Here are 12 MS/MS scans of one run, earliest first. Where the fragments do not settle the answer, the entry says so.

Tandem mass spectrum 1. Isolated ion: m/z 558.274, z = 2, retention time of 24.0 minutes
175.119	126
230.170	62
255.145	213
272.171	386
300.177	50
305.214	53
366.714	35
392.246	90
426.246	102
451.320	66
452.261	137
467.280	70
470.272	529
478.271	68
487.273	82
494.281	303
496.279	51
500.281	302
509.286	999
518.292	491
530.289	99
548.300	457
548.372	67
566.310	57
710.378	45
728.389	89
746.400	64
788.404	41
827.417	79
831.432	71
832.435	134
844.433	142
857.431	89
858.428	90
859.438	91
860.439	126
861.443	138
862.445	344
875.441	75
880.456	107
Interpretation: (+304.21)-SSS(+79.97)PTPR
Chance of being right: 0.75
Not ruled out: (+304.21)-SSSPT(+79.97)PR (0.15); (+304.21)-SS(+79.97)SPTPR (0.10)
Peak annotations (top candidate): {"509.286": "precursor-H3PO4^2", "470.272": "y4", "548.300": "b3-H3PO4", "272.171": "y2", "255.145": "y2-NH3", "452.261": "y4-H2O", "175.119": "y1", "392.246": "b1", "746.400": "b5-H3PO4", "305.214": "intact tag"}

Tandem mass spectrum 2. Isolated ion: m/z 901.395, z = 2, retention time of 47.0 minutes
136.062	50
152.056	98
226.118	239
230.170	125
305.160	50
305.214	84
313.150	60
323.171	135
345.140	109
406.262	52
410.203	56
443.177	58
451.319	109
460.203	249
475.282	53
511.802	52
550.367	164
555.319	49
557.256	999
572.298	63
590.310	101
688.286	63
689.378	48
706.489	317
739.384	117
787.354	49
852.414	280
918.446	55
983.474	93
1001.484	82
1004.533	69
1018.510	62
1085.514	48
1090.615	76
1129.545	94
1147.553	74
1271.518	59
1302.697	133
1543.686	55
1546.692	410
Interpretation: (+304.21)-TS(+79.97)DVNDTQPPQSE
Chance of being right: 0.98
Peak annotations: {"557.256": "y5", "460.203": "y4", "226.118": "int. QP", "323.171": "int. QPP", "345.140": "y3-H2O", "590.310": "b3-H3PO4", "305.214": "intact tag", "1147.553": "b8-H3PO4", "688.286": "b3", "313.150": "int. PQS", "443.177": "y4-NH3", "410.203": "int. PPQS", "918.446": "b6-H3PO4", "475.282": "b2-H3PO4", "406.262": "b1", "787.354": "b4", "689.378": "b4-H3PO4"}

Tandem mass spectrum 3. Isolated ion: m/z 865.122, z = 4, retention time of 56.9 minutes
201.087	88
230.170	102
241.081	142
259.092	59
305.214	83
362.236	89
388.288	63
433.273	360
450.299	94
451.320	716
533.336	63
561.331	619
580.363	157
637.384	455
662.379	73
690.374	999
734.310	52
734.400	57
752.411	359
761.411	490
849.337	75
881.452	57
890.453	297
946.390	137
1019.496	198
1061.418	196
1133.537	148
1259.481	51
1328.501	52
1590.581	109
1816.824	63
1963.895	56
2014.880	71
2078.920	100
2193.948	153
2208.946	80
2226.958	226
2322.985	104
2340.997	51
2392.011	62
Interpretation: (+304.21)-GAQEAEENPDADREFDDES(+79.97)SEDGEK(+304.21)
Chance of being right: 0.55
Not ruled out: (+304.21)-GAQEAEENPDADREFDDESS(+79.97)EDGEK(+304.21) (0.45)
Peak annotations (top candidate): {"690.374": "b4", "451.320": "y1", "561.331": "b3", "761.411": "b5", "637.384": "y3", "433.273": "b2", "752.411": "y4", "890.453": "b6", "2226.958": "y17-H3PO4", "1019.496": "b7", "580.363": "y2", "2193.948": "b17", "1133.537": "b8", "241.081": "int. EE-H2O", "2322.985": "b18", "2078.920": "b16", "362.236": "b1", "201.087": "int. EA", "305.214": "intact tag", "662.379": "a4", "2014.880": "y15-H3PO4", "533.336": "a3", "1816.824": "b14", "2392.011": "b19-H3PO4", "259.092": "int. EE", "881.452": "y5", "734.400": "y4-H2O", "1963.895": "b15", "2340.997": "y18-H3PO4"}

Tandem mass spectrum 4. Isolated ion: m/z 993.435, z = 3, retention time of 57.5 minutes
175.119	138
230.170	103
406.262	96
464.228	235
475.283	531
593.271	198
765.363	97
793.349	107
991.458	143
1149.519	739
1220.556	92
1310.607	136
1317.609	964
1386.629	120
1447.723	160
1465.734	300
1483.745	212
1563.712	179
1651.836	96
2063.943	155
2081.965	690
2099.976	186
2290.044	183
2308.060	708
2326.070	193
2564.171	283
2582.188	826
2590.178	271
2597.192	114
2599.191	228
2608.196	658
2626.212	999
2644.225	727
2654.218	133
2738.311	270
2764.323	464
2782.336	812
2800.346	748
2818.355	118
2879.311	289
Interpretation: (+304.21)-TS(+79.97)PEPQRENAS(+79.97)PAPGTTAEEAMSR
Chance of being right: 0.90
Peak annotations: {"1317.609": "y13", "1149.519": "y11", "2308.060": "y22-H3PO4", "2081.965": "y20-H3PO4", "475.283": "b2-H3PO4", "464.228": "y4", "593.271": "y5", "1563.712": "b11-H3PO4", "175.119": "y1", "1386.629": "y14-H3PO4", "793.349": "y7", "406.262": "b1", "1220.556": "y12"}

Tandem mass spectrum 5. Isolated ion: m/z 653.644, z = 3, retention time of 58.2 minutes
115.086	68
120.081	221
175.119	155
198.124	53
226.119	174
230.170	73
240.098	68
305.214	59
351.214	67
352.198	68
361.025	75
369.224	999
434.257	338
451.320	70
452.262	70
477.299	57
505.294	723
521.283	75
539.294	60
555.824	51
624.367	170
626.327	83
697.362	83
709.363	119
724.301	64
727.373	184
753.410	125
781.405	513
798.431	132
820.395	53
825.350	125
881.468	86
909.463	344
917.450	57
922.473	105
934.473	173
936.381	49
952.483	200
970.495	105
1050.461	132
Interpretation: (+304.21)-EAFEQPQTSST(+79.97)PPR
Chance of being right: 0.95
Not ruled out: (+304.21)-EAFEQPQTSS(+79.97)TPPR (0.05)
Peak annotations (top candidate): {"369.224": "y3", "505.294": "b2", "781.405": "b4", "909.463": "b5", "434.257": "b1", "120.081": "imm. F", "952.483": "y9-H3PO4", "727.373": "y7-H3PO4", "226.119": "int. QP", "624.367": "a3", "175.119": "y1", "1050.461": "y9", "825.350": "y7", "753.410": "a4", "881.468": "a5", "626.327": "y6-H3PO4", "452.262": "y4-H3PO4", "352.198": "y3-NH3", "351.214": "y3-H2O", "724.301": "y6", "539.294": "y5-H3PO4", "305.214": "intact tag", "477.299": "a2", "198.124": "int. QP-CO", "936.381": "y8-NH3"}

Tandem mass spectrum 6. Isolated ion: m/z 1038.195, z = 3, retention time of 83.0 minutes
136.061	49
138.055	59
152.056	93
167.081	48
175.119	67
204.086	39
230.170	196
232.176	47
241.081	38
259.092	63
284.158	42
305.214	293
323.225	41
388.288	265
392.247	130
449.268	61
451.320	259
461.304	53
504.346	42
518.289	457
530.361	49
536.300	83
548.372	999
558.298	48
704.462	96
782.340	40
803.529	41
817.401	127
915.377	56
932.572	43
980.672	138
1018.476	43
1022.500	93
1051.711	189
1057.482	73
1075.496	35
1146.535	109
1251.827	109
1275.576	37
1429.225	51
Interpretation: (+304.21)-SGS(+79.97)PSDNSGAEEMEVSLAK(+304.21)PK(+304.21)
Chance of being right: 0.80
Not ruled out: (+304.21)-SGSPS(+79.97)DNSGAEEMEVSLAK(+304.21)PK(+304.21) (0.20)
Peak annotations (top candidate): {"548.372": "y2", "518.289": "b3-H3PO4", "305.214": "intact tag", "451.320": "y1", "1051.711": "y4", "980.672": "y3", "392.247": "b1", "817.401": "b6-H3PO4", "1146.535": "b10-H3PO4", "1251.827": "y6", "704.462": "int. SLAK(+304.21)", "259.092": "int. EE", "449.268": "b2", "915.377": "b6", "530.361": "y2-H2O", "1018.476": "b8-H3PO4", "504.346": "int. AK(+304.21)", "782.340": "b5-H2O", "241.081": "int. EE-H2O", "1275.576": "b11-H3PO4", "1075.496": "b9-H3PO4"}

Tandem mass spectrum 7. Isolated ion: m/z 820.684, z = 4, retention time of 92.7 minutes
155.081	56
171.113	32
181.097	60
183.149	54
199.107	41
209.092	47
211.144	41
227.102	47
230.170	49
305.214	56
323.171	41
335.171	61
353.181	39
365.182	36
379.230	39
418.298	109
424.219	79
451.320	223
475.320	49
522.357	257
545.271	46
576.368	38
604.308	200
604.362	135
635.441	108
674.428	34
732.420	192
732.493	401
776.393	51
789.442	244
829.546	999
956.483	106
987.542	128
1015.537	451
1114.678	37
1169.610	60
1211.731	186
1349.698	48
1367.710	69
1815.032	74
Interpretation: (+304.21)-LGEQGPEPGPTPPQT(+79.97)PTPPSTPPLAK(+304.21)
Chance of being right: 0.55
Not ruled out: (+304.21)-LGEQGPEPGPTPPQTPT(+79.97)PPSTPPLAK(+304.21) (0.40)
Peak annotations (top candidate): {"829.546": "y5", "1015.537": "b7", "732.493": "y4", "522.357": "y2", "789.442": "b5", "451.320": "y1", "732.420": "b4", "1211.731": "y9", "604.362": "b3", "987.542": "a7", "418.298": "b1", "635.441": "y3", "424.219": "int. TPPQ", "1815.032": "y15-H3PO4", "1367.710": "b11", "181.097": "int. PT-H2O", "1169.610": "b9", "305.214": "intact tag", "155.081": "int. GP", "183.149": "int. PL-CO", "475.320": "b2", "1349.698": "b11-H2O", "227.102": "int. PE", "209.092": "int. PE-H2O", "199.107": "int. PT", "211.144": "int. PL", "323.171": "int. PPQ", "353.181": "int. PGPT", "576.368": "a3", "1114.678": "y8", "171.113": "int. PT-CO"}

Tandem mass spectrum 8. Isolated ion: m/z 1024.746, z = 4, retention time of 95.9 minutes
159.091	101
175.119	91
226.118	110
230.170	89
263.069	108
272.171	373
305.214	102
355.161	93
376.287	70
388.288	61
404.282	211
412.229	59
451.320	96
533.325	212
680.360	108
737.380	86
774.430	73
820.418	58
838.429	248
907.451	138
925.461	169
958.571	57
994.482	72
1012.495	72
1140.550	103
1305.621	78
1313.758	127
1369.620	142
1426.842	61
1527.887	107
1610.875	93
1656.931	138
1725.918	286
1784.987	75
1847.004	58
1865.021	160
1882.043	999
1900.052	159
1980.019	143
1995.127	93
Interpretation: (+304.21)-VEM(+15.99)GTSSQNDVDM(+15.99)SWIPQETLNQINK(+304.21)AS(+79.97)PR
Chance of being right: 0.98
Peak annotations: {"1882.043": "y14-H3PO4", "272.171": "y2", "838.429": "b5", "533.325": "b2", "404.282": "b1", "925.461": "b6", "1980.019": "y14", "1369.620": "b10", "907.451": "b6-H2O", "1656.931": "y12-H3PO4", "1313.758": "y9-H3PO4", "226.118": "int. PQ", "263.069": "int. DM(+15.99)", "680.360": "b3", "1527.887": "y11-H3PO4", "1140.550": "b8", "305.214": "intact tag", "159.091": "imm. W", "1995.127": "y15-H3PO4", "355.161": "int. PQE", "175.119": "y1", "737.380": "b4", "1305.621": "b10-CH4SO", "1784.987": "y13-H3PO4", "774.430": "b5-CH4SO", "1012.495": "b7", "994.482": "b7-H2O", "376.287": "a1", "1426.842": "y10-H3PO4", "412.229": "y4-H3PO4", "820.418": "b5-H2O", "958.571": "y6-H3PO4"}

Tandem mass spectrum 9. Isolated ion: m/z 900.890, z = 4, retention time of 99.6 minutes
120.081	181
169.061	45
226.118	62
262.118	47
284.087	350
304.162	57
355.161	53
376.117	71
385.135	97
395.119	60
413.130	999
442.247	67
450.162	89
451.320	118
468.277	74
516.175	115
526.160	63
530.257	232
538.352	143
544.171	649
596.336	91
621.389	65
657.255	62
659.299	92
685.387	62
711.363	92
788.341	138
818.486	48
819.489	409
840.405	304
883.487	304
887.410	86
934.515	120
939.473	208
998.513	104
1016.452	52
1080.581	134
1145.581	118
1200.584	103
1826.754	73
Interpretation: (+304.21)-YQDEVFGGFVTEPQEES(+79.97)EEEVEEPEER
Chance of being right: 0.90
Not ruled out: (+304.21)-YQDEVFGGFVT(+79.97)EPQEESEEEVEEPEER (0.10)
Peak annotations (top candidate): {"840.405": "b4", "530.257": "y4", "939.473": "b5", "120.081": "imm. F", "788.341": "y6", "1200.584": "b8", "711.363": "b3", "659.299": "y5", "596.336": "b2", "887.410": "y7", "468.277": "b1", "1826.754": "y15-H3PO4", "304.162": "y2", "355.161": "int. EPQ", "1016.452": "y8", "262.118": "int. FGG"}

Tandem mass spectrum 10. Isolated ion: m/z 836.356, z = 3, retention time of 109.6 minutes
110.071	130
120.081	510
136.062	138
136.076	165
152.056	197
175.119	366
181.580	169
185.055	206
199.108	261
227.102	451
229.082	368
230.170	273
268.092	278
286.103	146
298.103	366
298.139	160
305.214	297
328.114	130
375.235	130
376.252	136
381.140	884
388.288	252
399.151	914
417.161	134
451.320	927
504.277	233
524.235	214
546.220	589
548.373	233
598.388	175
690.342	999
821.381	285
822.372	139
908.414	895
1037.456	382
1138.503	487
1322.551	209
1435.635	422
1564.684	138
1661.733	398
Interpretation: (+42.01)-ADSTFLAPELS(+79.97)DTESMGEETVR
Chance of being right: 0.95
Peak annotations: {"690.342": "y6", "399.151": "b4-H2O", "908.414": "y8", "546.220": "b5-H2O", "120.081": "imm. F", "1138.503": "y10", "227.102": "int. PE", "1435.635": "y13-H3PO4", "1661.733": "y15-H3PO4", "1037.456": "y9", "229.082": "b2", "298.103": "b3-H2O", "175.119": "y1", "821.381": "y7", "199.108": "int. PE-CO", "504.277": "y4", "1322.551": "y12-H3PO4", "298.139": "int. APE", "1564.684": "y14-H3PO4", "417.161": "b4", "375.235": "y3"}

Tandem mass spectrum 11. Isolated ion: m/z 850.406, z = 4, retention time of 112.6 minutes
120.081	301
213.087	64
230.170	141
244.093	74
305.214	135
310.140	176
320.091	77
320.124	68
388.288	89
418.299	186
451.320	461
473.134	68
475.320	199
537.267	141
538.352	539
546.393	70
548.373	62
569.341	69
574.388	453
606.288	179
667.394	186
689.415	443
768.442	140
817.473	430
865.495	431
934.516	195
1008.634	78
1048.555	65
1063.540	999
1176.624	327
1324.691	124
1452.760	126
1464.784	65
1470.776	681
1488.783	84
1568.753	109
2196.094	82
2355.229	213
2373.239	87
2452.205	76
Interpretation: (+304.21)-LGVDQMDLFGDM(+15.99)STPPDLNS(+79.97)PTESK(+304.21)
Chance of being right: 0.98
Peak annotations: {"1063.540": "b7", "1470.776": "y11-H3PO4", "538.352": "y2", "451.320": "y1", "574.388": "b3", "689.415": "b4", "865.495": "y5", "817.473": "b5", "1176.624": "b8", "120.081": "imm. F", "475.320": "b2", "934.516": "y6-H3PO4", "418.299": "b1", "667.394": "y3", "310.140": "int. PPD", "537.267": "int. PPDLN", "768.442": "y4", "305.214": "intact tag", "1568.753": "y11", "320.091": "int. GDM(+15.99)", "244.093": "int. DQ", "546.393": "a3", "320.124": "int. FGD", "1048.555": "y7-H3PO4", "213.087": "int. PD"}

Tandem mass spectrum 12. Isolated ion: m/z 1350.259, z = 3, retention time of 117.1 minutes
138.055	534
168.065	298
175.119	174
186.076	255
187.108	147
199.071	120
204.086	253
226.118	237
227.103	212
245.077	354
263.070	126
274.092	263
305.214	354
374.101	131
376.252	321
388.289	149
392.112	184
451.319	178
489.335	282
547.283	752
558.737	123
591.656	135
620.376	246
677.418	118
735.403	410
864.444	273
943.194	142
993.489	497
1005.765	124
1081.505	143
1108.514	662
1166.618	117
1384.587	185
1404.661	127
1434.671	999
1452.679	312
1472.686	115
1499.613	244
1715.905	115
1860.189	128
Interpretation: (+304.21)-ALMDEEDM(+15.99)EDVVDADEYLIPQQGFFNS(+79.97)PSTSR
Chance of being right: 0.90
Peak annotations: {"1434.671": "y13-H3PO4", "547.283": "y5", "1108.514": "b7", "993.489": "b6", "735.403": "b4", "305.214": "intact tag", "245.077": "int. DE", "376.252": "b1", "489.335": "b2", "864.444": "b5", "620.376": "b3", "1499.613": "b10", "226.118": "int. PQ", "1384.587": "b9", "392.112": "int. EDM(+15.99)", "175.119": "y1", "1081.505": "y10-H3PO4", "374.101": "int. EDM(+15.99)-H2O", "263.070": "int. DM(+15.99)"}

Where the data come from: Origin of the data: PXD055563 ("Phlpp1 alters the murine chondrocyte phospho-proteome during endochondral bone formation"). Sample organism: Mus musculus. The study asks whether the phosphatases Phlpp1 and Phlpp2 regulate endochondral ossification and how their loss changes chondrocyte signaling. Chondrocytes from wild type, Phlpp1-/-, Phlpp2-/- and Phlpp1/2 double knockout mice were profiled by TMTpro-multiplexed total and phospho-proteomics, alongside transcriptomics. The digestion used trypsin. Instrument: Orbitrap Fusion Lumos.